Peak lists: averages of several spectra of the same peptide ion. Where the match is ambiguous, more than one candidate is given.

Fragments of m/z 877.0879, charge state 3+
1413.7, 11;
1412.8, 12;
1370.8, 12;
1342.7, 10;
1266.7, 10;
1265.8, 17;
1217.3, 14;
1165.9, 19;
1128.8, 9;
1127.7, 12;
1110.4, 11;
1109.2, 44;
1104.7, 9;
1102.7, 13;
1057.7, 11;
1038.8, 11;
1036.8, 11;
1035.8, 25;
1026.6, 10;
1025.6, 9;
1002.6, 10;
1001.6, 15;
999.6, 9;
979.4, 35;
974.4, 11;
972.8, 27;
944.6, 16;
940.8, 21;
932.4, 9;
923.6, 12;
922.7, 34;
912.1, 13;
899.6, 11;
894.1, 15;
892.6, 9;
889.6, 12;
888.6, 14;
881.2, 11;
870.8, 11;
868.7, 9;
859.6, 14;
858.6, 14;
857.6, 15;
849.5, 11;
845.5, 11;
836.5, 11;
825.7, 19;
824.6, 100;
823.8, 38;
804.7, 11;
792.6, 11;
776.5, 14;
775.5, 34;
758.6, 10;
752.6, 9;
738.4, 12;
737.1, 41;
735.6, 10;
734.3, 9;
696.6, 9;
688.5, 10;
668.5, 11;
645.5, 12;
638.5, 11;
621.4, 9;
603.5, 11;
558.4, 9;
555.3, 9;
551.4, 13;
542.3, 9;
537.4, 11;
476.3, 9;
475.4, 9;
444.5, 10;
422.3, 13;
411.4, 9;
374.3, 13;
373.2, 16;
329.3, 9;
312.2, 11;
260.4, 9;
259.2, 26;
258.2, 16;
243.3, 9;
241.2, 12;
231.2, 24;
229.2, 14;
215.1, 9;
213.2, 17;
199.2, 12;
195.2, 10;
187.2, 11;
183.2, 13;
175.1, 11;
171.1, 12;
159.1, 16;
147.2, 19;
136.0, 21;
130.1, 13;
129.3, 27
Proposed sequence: EEVGTGLGPTM(ox)EFYTLISHEFQK
P(correct): 0.99
Formula: C118H177N27O39S; Matched intensity: 23%; Backbone bonds with an ion: 13 of 22
Peak identities:
147.2 y1
422.3 y3
551.4 y4
688.5 y5
775.5 y6
888.6 y7
1001.6 y8
1102.7 y9
1265.8 y10
1412.8 y11
972.8 y16++
1057.7 y18++
259.2 b2
1104.7 b20++
258.2 y2-NH3
241.2 b2-H2O
555.3 b6-H2O
231.2 a2
776.5 y6 isotope
1002.6 y8 isotope
1266.7 y10 isotope
1413.7 y11 isotope

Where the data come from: This sample is of Zea mays origin. Precursors were fragmented using HCD. Low-resolution MS/MS; allow 0.5 m/z on fragment masses.